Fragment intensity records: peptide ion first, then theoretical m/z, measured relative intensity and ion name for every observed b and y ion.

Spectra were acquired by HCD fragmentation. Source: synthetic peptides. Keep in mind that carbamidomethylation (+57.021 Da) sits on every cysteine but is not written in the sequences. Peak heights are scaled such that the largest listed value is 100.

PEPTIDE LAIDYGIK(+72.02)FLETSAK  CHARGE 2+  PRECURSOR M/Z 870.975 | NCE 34
147.113|19.2 = y1
185.128|93.3 = b2
218.150|18.6 = y2
298.213|11.1 = b3
305.182|19.4 = y3
406.230|50.0 = y4
413.239|22.4 = b4
498.274|10.3 = y8^2
535.272|38.6 = y5
576.303|6.1 = b5
633.324|11.3 = b6
648.356|47.5 = y6
668.363|16.9 = b11^2
795.425|76.4 = y7
995.541|100.0 = y8
1108.625|26.9 = y9
1165.646|95.9 = y10
1328.710|42.0 = y11
1443.737|51.6 = y12
1556.821|8.8 = y13
1627.858|4.4 = y14

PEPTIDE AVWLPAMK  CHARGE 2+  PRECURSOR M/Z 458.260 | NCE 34
147.113|8.3 = y1
171.113|12.2 = b2
223.625|1.0 = y4^2
278.153|21.9 = y2
349.190|7.3 = y3
357.192|3.8 = b3
373.207|1.0 = y6^2
446.243|100.0 = y4
470.276|0.9 = b4
559.327|17.7 = y5
745.407|17.6 = y6

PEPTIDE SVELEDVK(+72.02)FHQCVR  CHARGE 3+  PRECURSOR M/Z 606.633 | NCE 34
175.119|41.2 = y1
187.108|100.0 = b2
274.187|9.8 = y2
316.150|34.8 = b3
429.234|8.6 = b4
558.277|7.6 = b5
562.277|6.3 = y4

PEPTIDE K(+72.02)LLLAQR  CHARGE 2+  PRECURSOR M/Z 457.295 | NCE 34
175.119|44.1 = y1
303.178|5.1 = y2
314.207|14.9 = b2
374.215|18.1 = y3
427.292|14.3 = b3
487.299|40.6 = y4
600.383|100.0 = y5
713.467|40.0 = y6

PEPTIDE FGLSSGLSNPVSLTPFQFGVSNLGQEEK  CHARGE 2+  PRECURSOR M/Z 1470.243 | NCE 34
147.113|12.0 = y1
318.181|14.0 = b3
533.257|10.1 = y4
549.267|21.2 = b6
590.278|77.2 = y5
662.351|12.5 = b7
703.362|23.9 = y6
749.383|14.4 = b8
817.405|38.3 = y7
863.426|25.8 = b9
904.437|100.0 = y8
1060.527|88.2 = y10
1207.595|59.8 = y11
1335.654|16.8 = y12
1482.722|12.2 = y13
1579.775|94.5 = y14
1680.823|32.8 = y15
1793.907|14.4 = y16

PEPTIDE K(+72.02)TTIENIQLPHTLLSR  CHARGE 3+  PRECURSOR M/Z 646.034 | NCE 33
175.119|11.0 = y1
262.151|4.2 = y2
302.171|17.0 = b2
323.176|0.8 = b5^2
363.716|5.2 = y6^2
375.235|5.4 = y3
380.198|0.6 = b6^2
403.219|11.0 = b3
412.243|11.8 = y7^2
468.785|2.3 = y8^2
488.319|6.7 = y4
516.303|2.2 = b4
532.814|2.5 = y9^2
589.356|11.9 = y10^2
589.367|11.9 = y5
645.345|1.7 = b5
646.378|8.1 = y11^2
710.899|5.5 = y12^2
726.426|7.1 = y6
759.388|5.8 = b6
767.441|3.9 = y13^2
817.965|4.1 = y14^2
823.478|100.0 = y7
868.489|1.5 = y15^2
872.472|3.0 = b7
936.562|25.2 = y8
1000.531|0.7 = b8
1064.621|29.7 = y9
1177.705|6.5 = y10
1291.748|6.9 = y11
1420.791|5.4 = y12

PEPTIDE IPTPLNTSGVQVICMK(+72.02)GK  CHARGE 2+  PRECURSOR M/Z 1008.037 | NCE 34
147.113|39.8 = y1
204.134|71.3 = y2
211.144|98.5 = b2
312.192|27.6 = b3
404.250|100.0 = y3
409.245|26.0 = b4
535.291|43.8 = y4
737.419|9.0 = b7
881.473|20.0 = b9
980.541|20.0 = b10
1108.600|23.7 = b11
1191.622|12.6 = y10
1207.668|33.6 = b12

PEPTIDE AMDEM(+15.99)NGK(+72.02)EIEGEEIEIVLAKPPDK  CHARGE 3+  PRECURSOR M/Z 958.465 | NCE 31
147.113|12.3 = y1
180.100|0.5 = y3^2
203.085|14.4 = b2
318.112|9.3 = b3
328.192|3.2 = y6^2
434.269|11.1 = y8^2
456.245|100.0 = y4
483.189|0.8 = b8^2
490.811|1.5 = y9^2
584.340|18.8 = y5
594.190|3.3 = b5
611.874|1.8 = y11^2
655.377|24.4 = y6
676.395|2.4 = y12^2
697.284|2.0 = b12^2
761.805|4.1 = b13^2
768.461|19.7 = y7
833.949|9.2 = y15^2
867.530|15.7 = y8
882.869|3.7 = b15^2
890.491|7.1 = y16^2
955.012|5.6 = y17^2
965.370|6.3 = b8
980.614|16.6 = y9
1053.466|1.2 = b18^2
1083.581|5.4 = y19^2
1094.413|5.4 = b9
1109.656|12.9 = y10
1140.602|15.0 = y20^2
1207.497|4.0 = b10
1222.741|4.2 = y11
1306.627|1.9 = b23^2
1336.540|2.9 = b11
1351.783|3.4 = y12
1401.675|1.0 = y24^2
1480.826|2.0 = y13
1522.604|1.9 = b13
1537.847|0.5 = y14
1779.974|1.1 = y16

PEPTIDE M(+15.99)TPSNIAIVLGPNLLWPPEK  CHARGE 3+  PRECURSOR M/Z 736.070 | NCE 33
147.113|3.1 = y1
249.090|6.4 = b2
276.155|1.5 = y2
373.208|13.2 = y3
470.261|100.0 = y4
547.218|6.1 = b5
547.306|3.5 = y9^2
656.340|16.4 = y5
660.302|11.2 = b6
731.339|20.5 = b7
769.424|5.9 = y6
844.423|17.1 = b8
882.508|3.2 = y7
943.492|6.9 = b9
996.551|3.4 = y8
1056.576|2.5 = b10
1093.604|14.5 = y9
1113.597|1.5 = b11
1150.625|24.7 = y10
1263.710|8.5 = y11
1362.778|3.1 = y12
1437.777|0.7 = b14
1475.862|0.8 = y13

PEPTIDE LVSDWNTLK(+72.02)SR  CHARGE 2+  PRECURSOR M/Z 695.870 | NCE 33
175.119|7.2 = y1
213.160|23.3 = b2
262.151|10.3 = y2
300.192|3.3 = b3
415.219|3.3 = b4
462.267|15.9 = y3
488.764|0.9 = y7^2
575.351|15.5 = y4
676.399|20.2 = y5
790.442|36.5 = y6
976.521|33.0 = y7
1091.548|19.9 = y8
1178.580|100.0 = y9
1277.648|6.6 = y10

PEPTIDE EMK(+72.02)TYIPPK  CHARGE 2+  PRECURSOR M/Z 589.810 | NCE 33
147.113|6.3 = y1
244.166|23.4 = y2
261.090|0.9 = b2
341.218|100.0 = y3
454.302|4.2 = y4
459.768|0.9 = y7^2
461.206|4.7 = b3
525.289|0.2 = y8^2
562.254|0.7 = b4
617.366|2.6 = y5
718.413|11.8 = y6
725.317|0.7 = b5
838.401|0.3 = b6
918.529|6.1 = y7
1049.570|0.3 = y8

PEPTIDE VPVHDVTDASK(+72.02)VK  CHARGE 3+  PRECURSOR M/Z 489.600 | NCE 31
147.113|20.8 = y1
197.128|35.2 = b2
217.132|2.6 = b4^2
246.181|26.3 = y2
267.168|4.2 = y4^2
274.645|21.9 = b5^2
296.197|0.3 = b3
324.179|11.7 = b6^2
374.703|6.9 = b7^2
410.724|3.2 = y7^2
432.217|6.4 = b8^2
433.256|2.2 = b4
446.297|29.0 = y3
467.735|0.9 = b9^2
533.329|69.9 = y4
548.283|56.0 = b5
586.301|100.0 = y10^2
604.366|69.2 = y5
611.309|0.2 = b11^2
635.836|14.3 = y11^2
647.351|11.9 = b6
684.362|58.8 = y12^2
719.393|68.9 = y6
748.399|1.9 = b7
820.441|44.9 = y7
863.426|9.7 = b8
919.509|9.6 = y8
934.463|1.1 = b9
1021.495|0.5 = b10
1034.536|21.3 = y9
1171.595|6.3 = y10

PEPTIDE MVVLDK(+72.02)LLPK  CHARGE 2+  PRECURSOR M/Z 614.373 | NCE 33
147.113|15.9 = y1
231.116|100.0 = b2
244.166|67.7 = y2
330.185|22.6 = b3
357.250|22.2 = y3
443.269|2.2 = b4
449.784|8.5 = y7^2
470.334|8.0 = y4
558.296|1.5 = b5
670.450|17.6 = y5
758.412|1.8 = b6
785.477|48.6 = y6
898.561|57.2 = y7
997.629|71.3 = y8
1096.698|8.3 = y9